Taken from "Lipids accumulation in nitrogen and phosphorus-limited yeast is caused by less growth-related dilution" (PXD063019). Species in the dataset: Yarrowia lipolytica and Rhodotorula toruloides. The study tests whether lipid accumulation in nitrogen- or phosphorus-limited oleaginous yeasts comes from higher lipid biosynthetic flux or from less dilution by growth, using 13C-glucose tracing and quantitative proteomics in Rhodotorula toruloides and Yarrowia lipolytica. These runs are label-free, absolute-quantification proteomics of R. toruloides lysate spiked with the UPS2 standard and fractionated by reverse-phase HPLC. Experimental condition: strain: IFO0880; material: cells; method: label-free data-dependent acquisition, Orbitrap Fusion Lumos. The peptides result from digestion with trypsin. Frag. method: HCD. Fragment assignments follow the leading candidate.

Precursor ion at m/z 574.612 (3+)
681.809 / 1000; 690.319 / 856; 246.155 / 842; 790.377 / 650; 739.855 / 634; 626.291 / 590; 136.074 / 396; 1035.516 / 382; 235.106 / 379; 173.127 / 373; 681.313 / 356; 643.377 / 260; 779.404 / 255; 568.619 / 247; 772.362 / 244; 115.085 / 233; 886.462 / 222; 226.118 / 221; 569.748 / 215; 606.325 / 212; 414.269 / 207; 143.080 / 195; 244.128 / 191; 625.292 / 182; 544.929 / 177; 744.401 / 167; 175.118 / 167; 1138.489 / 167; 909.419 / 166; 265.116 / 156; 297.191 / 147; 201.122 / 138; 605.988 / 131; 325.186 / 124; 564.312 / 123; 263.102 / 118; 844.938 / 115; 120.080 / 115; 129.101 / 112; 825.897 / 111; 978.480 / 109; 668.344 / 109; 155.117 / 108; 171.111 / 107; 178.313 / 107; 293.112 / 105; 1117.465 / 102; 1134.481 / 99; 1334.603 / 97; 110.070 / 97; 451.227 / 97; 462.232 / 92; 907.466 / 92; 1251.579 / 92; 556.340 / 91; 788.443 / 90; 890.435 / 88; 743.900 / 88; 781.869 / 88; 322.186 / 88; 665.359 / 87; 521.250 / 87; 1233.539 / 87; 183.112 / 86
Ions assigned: 175.118 y1+ | 246.155 y2+ | 462.232 y4+ | 625.292 y5+ | 772.362 y6+ | 909.419 y7+ | 1138.489 y9+ | 569.748 y9++ | 1251.579 y10+ | 626.291 y10++ | 690.319 y11++ | 739.855 y12++ | 790.377 y13++ | 825.897 y14++ | 143.080 b2+ | 244.128 b3+ | 681.313 y11-H2O++ | 681.809 y11-NH3++ | 781.869 y13-NH3++ | 226.118 b3-H2O+ | 325.186 b4-H2O+ | 115.085 a2+ | 173.127 int. TV-CO | 183.112 int. TV-H2O | 201.122 int. TV | 265.116 int. YT | 110.070 imm(H) | 120.080 imm(F) | 136.074 imm(Y)
Proposed peptides:
1) AATVQLN[Deamidated]NHFYTDAR (prob. 55%)
2) AATVQLNN[Deamidated]HFYTDAR (prob. 40%)
These differ only in where the modification sits.
Observed mass: 1720.814 Da